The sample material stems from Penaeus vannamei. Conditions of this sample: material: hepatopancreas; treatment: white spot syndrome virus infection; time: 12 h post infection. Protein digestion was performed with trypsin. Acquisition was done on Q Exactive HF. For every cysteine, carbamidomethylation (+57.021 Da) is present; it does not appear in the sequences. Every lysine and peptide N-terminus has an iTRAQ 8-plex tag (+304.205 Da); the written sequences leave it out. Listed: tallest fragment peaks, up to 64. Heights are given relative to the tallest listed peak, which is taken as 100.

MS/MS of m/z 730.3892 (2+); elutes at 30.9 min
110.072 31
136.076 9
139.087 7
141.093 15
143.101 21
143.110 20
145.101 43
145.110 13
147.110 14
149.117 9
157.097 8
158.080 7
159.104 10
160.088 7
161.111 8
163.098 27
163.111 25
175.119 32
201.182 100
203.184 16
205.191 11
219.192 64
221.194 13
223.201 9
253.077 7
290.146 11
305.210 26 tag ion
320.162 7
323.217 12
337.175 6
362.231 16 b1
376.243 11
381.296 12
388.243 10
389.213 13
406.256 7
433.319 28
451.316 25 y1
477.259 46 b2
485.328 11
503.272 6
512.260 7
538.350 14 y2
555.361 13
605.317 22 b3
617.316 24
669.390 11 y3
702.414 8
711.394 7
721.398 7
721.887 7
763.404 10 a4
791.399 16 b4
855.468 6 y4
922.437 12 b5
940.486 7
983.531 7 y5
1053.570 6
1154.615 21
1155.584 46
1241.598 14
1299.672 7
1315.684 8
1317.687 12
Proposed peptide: GDQWMSK
ID confidence: 99%
Modifications: only the fixed ones; Formula: C50[13C]14H102N16[15N]2O18S; Calculated mass: 1458.7751 Da; Error: -7.7 ppm; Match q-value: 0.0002; Protein: Neurexin-4 (C7M84_022468, A0A423U6L7); Location: 1063-1069; Organism: Penaeus vannamei; Order taken from the database: none